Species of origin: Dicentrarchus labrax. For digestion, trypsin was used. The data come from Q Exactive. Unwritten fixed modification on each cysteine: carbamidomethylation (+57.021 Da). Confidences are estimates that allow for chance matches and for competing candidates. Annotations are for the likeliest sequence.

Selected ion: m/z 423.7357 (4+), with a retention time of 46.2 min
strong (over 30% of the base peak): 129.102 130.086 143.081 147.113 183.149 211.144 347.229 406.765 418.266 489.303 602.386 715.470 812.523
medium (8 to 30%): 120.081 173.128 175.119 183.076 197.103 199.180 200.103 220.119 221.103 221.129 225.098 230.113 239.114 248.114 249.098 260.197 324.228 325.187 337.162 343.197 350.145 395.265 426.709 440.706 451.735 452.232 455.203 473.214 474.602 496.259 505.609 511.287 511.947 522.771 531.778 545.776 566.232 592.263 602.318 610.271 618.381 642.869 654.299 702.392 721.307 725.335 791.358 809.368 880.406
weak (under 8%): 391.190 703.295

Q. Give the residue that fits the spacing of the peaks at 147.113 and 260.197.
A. The distance between the peaks is 113.084, which fits the residue mass of leucine or isoleucine (L/I), 113.084.

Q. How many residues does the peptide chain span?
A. 16 residues long.

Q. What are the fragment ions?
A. y1 (147.113), y2 (260.197), y3 (347.229), y4 (418.266), y5 (489.303), y6 (602.386), y7 (715.470), y8 (812.523), y8++ (406.765), y12++ (642.869), y13+++ (474.602), b2 (143.081), b8 (880.406), b8++ (440.706), b10++ (545.776), b11++ (602.318), y1-H2O (129.102), y1-NH3 (130.086), y13-H2O++ (702.392), b7-H2O (725.335), int PL-CO (183.149), int SH-CO (197.103), int AQ (200.103), int PL (211.144), int HT-H2O (221.103), int SH (225.098), int AAS (230.113), int HT (239.114), int PLL (324.228), int AQH (337.162), int LAAS (343.197), int PLLA (395.265), int HTFS (473.214), immonium F (120.081)

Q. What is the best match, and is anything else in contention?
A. AAQHTFSHPLLAASLK
Probability: 0.99

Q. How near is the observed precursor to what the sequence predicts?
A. The error is -1.1 ppm relative to the theoretical m/z of 423.7361.